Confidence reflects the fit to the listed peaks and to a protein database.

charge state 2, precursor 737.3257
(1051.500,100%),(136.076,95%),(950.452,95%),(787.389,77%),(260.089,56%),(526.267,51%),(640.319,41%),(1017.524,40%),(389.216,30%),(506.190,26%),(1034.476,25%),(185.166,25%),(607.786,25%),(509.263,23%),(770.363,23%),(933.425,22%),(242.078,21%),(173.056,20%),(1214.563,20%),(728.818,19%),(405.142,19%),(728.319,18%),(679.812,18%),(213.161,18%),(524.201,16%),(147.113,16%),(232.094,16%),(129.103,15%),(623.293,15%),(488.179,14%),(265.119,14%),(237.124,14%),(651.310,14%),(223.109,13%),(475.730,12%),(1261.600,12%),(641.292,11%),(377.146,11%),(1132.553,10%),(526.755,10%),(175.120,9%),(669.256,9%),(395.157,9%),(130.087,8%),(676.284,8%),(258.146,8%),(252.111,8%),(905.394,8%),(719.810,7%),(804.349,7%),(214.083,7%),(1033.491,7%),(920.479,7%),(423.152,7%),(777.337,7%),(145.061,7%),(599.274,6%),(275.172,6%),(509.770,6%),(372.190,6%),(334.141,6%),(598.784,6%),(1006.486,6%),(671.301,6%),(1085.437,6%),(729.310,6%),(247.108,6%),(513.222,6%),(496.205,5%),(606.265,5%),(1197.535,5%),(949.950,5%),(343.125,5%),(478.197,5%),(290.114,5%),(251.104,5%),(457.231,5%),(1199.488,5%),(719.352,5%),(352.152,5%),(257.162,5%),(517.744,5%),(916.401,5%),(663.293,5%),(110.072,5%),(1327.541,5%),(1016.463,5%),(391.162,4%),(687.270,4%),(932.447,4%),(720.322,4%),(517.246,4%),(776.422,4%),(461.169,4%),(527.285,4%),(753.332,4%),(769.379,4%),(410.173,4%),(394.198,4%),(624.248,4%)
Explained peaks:
m/z 147.113: y1 +K
m/z 275.172: y2 +Q
m/z 389.216: y3 +N
m/z 640.319: y5 +NH
m/z 787.389: y6 +F
m/z 394.198: y6²⁺
m/z 950.452: y7 +Y
m/z 475.730: y7²⁺
m/z 1051.500: y8 +T
m/z 1214.563: y9 +Y
m/z 607.786: y9²⁺
m/z 679.812: y11²⁺ +GS
m/z 173.056: b2 +DG
m/z 260.089: b3 +S
m/z 423.152: b4 +Y
m/z 524.201: b5 +T
m/z 687.270: b6 +Y
m/z 1085.437: b9 +FNH
m/z 1199.488: b10 +N
m/z 1327.541: b11 +Q
m/z 129.103: y1-H2O
m/z 130.087: y1-NH3
m/z 257.162: y2-H2O
m/z 258.146: y2-NH3
m/z 372.190: y3-NH3
m/z 623.293: y5-NH3
m/z 770.363: y6-NH3
m/z 933.425: y7-NH3
m/z 1033.491: y8-H2O
m/z 1034.476: y8-NH3
m/z 517.246: y8-H2O²⁺
m/z 517.744: y8-NH3²⁺
m/z 1197.535: y9-NH3
m/z 598.784: y9-H2O²⁺
m/z 599.274: y9-NH3²⁺
m/z 671.301: y11-NH3²⁺
m/z 242.078: b3-H2O
m/z 405.142: b4-H2O
m/z 506.190: b5-H2O
m/z 669.256: b6-H2O
m/z 145.061: a2
m/z 232.094: a3
m/z 395.157: a4
m/z 496.205: a5
m/z 728.319: parent-H2O²⁺
m/z 728.818: parent-NH3²⁺
m/z 223.109: int. SY-CO
m/z 237.124: int. YT-CO
m/z 247.108: int. YT-H2O
m/z 251.104: int. SY
m/z 252.111: int. NH
m/z 265.119: int. YT
m/z 334.141: int. SYT-H2O
m/z 352.152: int. SYT
m/z 513.222: int. FNHN
m/z 110.072: imm H
m/z 136.076: imm Y
Best hit: DGSYTYFNHNQK
Chance of being right: 99%
Alternatives: nothing close
Modifications: none; Formula: C65H88N18O22; Precursor error: +3.2 ppm; Intensity explained: 72%; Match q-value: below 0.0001; Source protein: HD domain protein (DVU_2903, Q727F2); Position in protein: 363-374; Protein's organism: Nitratidesulfovibrio vulgaris; Order taken from the database: N8-H9
Likely interfering peptide: LVEDPGSSTEQIAK (2+, m/z 737.38): b2 213.161, b4 457.231, y7 776.422, y10 1017.524, y11 1132.553, y12 1261.600

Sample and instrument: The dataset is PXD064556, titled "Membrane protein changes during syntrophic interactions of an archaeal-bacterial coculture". The study's record names Nitratidesulfovibrio vulgaris str. Hildenborough and Methanococcus maripaludis S2. Recorded for this sample: material: whole cells; medium: CCMA medium, anaerobic, 37 °C; time: stationary phase. Proteolysis: trypsin. Data were collected with HCD fragmentation on Orbitrap Exploris 480.